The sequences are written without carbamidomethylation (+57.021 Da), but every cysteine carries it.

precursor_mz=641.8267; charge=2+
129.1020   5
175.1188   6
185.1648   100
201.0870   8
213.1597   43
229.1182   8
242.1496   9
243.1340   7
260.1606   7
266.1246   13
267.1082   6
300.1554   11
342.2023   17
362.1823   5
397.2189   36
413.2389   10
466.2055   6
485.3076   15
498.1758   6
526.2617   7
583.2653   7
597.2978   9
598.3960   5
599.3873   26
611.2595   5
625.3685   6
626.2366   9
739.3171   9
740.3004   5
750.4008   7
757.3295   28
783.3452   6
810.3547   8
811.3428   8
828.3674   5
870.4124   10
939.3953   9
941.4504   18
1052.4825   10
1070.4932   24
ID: LVEALCAEHQI
Confidence in the match: confident
PTMs: only the fixed ones
Elemental formula: C55H91N15O18S
Explained intensity: 76%
Cleavages seen: 8 of 10
Organism: Homo sapiens
Observed mass: 1281.639 Da
Order not fixed by the main ion series: L1-V2, Q10-I11
Explained peaks:
| m/z | ion |
|---|---|
| 260.1606 | y2+ |
| 397.2189 | y3+ |
| 526.2617 | y4+ |
| 597.2978 | y5+ |
| 757.3295 | y6+ |
| 870.4124 | y7+ |
| 941.4504 | y8+ |
| 1070.4932 | y9+ |
| 213.1597 | b2+ |
| 342.2023 | b3+ |
| 413.2389 | b4+ |
| 242.1496 | y2-H2O+ |
| 243.1340 | y2-NH3+ |
| 739.3171 | y6-H2O+ |
| 740.3004 | y6-NH3+ |
| 1052.4825 | y9-H2O+ |
| 185.1648 | a2+ |
| 201.0870 | internal EA |
| 229.1182 | internal VE |
| 266.1246 | internal HQ |
| 267.1082 | internal EH |
| 300.1554 | internal VEA |
| 466.2055 | internal AEHQ |
| 498.1758 | internal CAEH |

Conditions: The specimen is from Homo sapiens. Sample conditions: clinical group: histologically normal; time: adult; material: monocytes; extract: basic reversed-phase peptide fractionation; method: basic reversed-phase fractionation, LTQ Orbitrap Elite; fraction: 12. Fragment ions were generated by HCD.